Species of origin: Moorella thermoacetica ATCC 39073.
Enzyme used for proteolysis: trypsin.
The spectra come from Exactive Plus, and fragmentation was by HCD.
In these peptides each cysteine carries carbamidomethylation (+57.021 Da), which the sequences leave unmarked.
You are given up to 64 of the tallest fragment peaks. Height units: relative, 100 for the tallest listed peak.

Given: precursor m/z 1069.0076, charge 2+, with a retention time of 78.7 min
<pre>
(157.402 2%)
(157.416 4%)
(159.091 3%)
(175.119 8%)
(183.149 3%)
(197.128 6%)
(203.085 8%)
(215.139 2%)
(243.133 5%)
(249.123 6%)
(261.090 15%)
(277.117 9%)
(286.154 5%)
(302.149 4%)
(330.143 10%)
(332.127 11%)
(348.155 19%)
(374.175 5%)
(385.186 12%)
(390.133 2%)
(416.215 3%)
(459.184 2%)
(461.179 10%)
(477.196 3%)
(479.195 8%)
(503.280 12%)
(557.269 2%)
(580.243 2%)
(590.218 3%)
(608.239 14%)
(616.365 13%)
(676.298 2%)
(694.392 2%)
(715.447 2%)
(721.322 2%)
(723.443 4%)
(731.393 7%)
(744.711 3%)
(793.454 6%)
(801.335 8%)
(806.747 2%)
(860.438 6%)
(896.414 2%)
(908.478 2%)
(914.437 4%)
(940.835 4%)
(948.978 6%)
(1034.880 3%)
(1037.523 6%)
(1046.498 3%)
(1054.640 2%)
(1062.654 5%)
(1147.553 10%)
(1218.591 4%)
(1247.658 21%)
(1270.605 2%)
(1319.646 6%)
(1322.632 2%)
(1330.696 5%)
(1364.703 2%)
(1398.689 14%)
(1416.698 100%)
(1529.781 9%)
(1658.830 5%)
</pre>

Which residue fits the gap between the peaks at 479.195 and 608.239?
For a gap of 129.044, the match is glutamate (E), with residue mass 129.043.

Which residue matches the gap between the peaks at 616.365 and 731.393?
Subtraction gives 115.028, which matches the residue mass of aspartate (D) (115.027).

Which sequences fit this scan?
* EFAMEIPTATWEDIGGLEK (prob. 99%)

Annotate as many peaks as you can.
imm(W)	159.091
AM internal	203.085
EI-CO internal	215.139
EI internal	243.133
a2	249.123
ME internal	261.090
b2	277.117
b3-H2O	330.143
AME internal	332.127
b3	348.155
MEI internal	374.175
b4-H2O	461.179
b4	479.195
y5	503.280
PTATW internal	557.269
a5	580.243
b5	608.239
y6	616.365
b6	721.322
y7	731.393
y8	860.438
y10	1147.553
y11	1218.591
y12	1319.646
y13-H2O	1398.689
y13	1416.698
y14	1529.781
y15	1658.830

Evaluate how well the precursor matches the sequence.
Compared with the calculated m/z (1069.0115), the error amounts to -3.7 ppm.

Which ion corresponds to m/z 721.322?
For m/z 721.322, the assignment is b6: the first 6 residues (EFAMEI), charge 1+.

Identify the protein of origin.
AAA family ATPase, CDC48 subfamily (Moth_1594, Q2RI39), residues 441 to 459 (shared; other genes: 2).

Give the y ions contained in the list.
y5, y6, y7, y8, y10, y11, y12, y13, y14 and y15.